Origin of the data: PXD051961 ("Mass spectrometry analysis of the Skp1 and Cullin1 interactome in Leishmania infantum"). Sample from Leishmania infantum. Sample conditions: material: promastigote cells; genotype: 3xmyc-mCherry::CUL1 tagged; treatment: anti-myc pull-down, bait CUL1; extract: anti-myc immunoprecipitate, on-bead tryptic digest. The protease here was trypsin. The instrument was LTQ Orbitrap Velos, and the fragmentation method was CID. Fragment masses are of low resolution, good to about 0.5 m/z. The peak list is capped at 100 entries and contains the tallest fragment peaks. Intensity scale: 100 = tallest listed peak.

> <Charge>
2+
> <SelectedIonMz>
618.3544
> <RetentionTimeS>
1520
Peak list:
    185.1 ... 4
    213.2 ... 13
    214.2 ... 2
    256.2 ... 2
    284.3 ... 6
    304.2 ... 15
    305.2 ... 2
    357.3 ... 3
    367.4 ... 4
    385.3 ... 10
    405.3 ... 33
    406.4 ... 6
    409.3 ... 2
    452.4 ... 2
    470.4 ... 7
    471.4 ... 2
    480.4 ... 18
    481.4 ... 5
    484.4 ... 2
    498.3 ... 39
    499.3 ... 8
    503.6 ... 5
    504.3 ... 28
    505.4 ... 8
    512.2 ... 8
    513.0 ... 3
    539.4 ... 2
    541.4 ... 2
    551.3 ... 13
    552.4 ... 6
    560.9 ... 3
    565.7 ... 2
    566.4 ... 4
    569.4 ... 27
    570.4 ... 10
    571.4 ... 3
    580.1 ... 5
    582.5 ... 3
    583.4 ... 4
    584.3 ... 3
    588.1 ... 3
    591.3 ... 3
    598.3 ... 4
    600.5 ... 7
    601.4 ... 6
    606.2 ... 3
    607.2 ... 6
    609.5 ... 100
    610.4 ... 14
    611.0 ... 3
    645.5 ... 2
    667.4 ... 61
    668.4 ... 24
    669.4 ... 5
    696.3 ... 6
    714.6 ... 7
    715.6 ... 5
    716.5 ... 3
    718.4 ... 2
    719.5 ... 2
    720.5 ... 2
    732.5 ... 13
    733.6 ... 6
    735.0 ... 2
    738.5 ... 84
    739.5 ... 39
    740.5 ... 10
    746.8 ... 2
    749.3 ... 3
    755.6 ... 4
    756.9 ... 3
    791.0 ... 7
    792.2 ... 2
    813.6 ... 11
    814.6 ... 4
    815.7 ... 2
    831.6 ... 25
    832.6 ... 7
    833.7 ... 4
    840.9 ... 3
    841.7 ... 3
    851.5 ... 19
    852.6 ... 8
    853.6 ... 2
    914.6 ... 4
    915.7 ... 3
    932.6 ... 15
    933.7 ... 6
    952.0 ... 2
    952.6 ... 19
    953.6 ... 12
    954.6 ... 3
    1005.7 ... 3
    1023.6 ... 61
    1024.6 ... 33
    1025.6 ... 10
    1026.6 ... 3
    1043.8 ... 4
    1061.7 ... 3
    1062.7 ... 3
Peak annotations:
  185.1 a2+
  213.2 b2+
  256.2 a3+
  284.3 b3+
  304.2 y2+
  357.3 a4+
  367.4 b4-H2O+
  385.3 b4+
  405.3 y3+
  406.4 y3+ isotope
  470.4 a5+
  480.4 b5-H2O+
  481.4 b5-H2O+ isotope
  498.3 b5+
  499.3 b5+ isotope
  504.3 y4+
  505.4 y4+ isotope
  512.2 y9++
  551.3 b6-H2O+
  552.4 b6-H2O+ isotope
  569.4 b6+
  570.4 b6+ isotope
  609.5 precursor-H2O++
  667.4 y5+
  668.4 y5+ isotope
  714.6 b7-H2O+
  720.5 y6-H2O+
  732.5 b7+
  733.6 b7+ isotope
  738.5 y6+
  739.5 y6+ isotope
  813.6 b8-H2O+
  814.6 b8-H2O+ isotope
  831.6 b8+
  832.6 b8+ isotope
  851.5 y7+
  852.6 y7+ isotope
  914.6 b9-H2O+
  932.6 b9+
  933.7 b9+ isotope
  952.6 y8+
  953.6 y8+ isotope
  1023.6 y9+
  1024.6 y9+ isotope
  1061.7 b10+
  1062.7 b10+ isotope
Match: IVATLAYVTER
Assignment confidence: 0.99
Chemical formula: C56H94N14O17
Calculated monoisotopic mass: 1234.6921 Da
Backbone bonds with an ion: 9 of 10
Source protein: Cullin-like_protein-like_protein (LINF_240029100, A0A6L0XQK8)
Protein positions: 420-430
Species: Leishmania infantum
Order not shown by the fragments: I1-V2